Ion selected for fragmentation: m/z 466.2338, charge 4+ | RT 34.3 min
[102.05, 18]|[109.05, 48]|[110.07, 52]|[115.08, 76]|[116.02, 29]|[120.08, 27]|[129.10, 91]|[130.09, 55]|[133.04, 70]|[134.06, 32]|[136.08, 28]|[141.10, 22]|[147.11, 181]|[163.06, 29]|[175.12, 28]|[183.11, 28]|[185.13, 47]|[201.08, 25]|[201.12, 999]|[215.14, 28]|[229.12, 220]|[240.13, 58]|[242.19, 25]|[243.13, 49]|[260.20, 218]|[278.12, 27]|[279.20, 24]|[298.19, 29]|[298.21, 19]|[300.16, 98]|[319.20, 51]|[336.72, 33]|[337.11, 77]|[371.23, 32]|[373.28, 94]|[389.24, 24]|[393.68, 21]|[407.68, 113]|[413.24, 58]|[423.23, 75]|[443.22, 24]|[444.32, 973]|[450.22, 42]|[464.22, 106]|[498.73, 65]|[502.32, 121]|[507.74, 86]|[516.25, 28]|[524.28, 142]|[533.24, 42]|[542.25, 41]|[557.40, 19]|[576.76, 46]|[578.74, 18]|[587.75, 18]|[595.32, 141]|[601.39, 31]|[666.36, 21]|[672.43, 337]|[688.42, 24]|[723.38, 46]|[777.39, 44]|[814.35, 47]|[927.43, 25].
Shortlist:
1. HFRDEELSC[Carbamidomethyl]SVLELK - 0.99
Molecular formula: C80H128N22O27S | Precursor error: +1.1 ppm | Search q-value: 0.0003
Assignments:
102.05  Imm-E
110.07  Imm-H
120.08  Imm-F
129.10  y_1-H2O
130.09  y_1-NH3
133.04  Imm-C(cam)
147.11  y_1
242.19  y_2-H2O
260.20  y_2
371.23  y_3-H2O
389.24  y_3
407.68  b_6^2
413.24  a_3
464.22  b_7^2
498.73  b_8-H2O^2
502.32  y_4
507.74  b_8^2
578.74  b_9-H2O^2
587.75  b_9^2
601.39  y_5
688.42  y_6
814.35  b_6
927.43  b_7

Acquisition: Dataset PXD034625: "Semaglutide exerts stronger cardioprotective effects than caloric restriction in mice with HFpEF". The origin of the sample is Mus musculus. Recorded for this sample: material: blood plasma. Protein digestion was performed with trypsin. Frag. method: HCD.